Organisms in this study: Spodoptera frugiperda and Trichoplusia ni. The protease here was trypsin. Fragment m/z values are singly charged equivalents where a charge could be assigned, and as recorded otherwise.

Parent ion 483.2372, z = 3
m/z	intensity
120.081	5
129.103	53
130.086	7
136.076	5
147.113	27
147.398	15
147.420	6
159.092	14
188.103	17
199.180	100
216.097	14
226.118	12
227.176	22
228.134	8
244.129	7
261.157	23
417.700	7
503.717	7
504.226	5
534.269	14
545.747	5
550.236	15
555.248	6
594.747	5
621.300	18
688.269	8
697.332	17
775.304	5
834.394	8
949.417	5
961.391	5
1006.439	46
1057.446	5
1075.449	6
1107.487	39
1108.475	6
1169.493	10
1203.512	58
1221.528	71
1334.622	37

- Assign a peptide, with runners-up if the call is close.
  1) LLNTGDHYSWNK: 0.99

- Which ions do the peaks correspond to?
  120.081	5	?
129.103	53	y1-H2O
130.086	7	y1-NH3
136.076	5	imm Y
147.113	27	y1
147.398	15	?
147.420	6	?
159.092	14	imm W
188.103	17	int. NT-CO
199.180	100	a2
216.097	14	int. NT
226.118	12	?
227.176	22	b2
228.134	8	int. LN
244.129	7	y2-NH3
261.157	23	y2
417.700	7	y6²⁺
503.717	7	?
504.226	5	?
534.269	14	y4
545.747	5	?
550.236	15	?
555.248	6	?
594.747	5	?
621.300	18	?
688.269	8	?
697.332	17	y5
775.304	5	?
834.394	8	y6
949.417	5	y7
961.391	5	?
1006.439	46	y8
1057.446	5	?
1075.449	6	?
1107.487	39	y9
1108.475	6	?
1169.493	10	?
1203.512	58	y10-H2O
1221.528	71	y10
1334.622	37	y11

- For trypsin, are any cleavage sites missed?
  No missed cleavages.

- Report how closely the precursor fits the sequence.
  Calculated m/z: 483.2370; error: +0.4 ppm.

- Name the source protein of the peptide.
  Oxysterol-binding protein (LOC113493943, A0A7E5VHI8, Trichoplusia ni), residues 1962 to 1973.

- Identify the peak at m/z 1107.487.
  m/z 1107.487 = y9; the last 9 residues (TGDHYSWNK), charge 1+.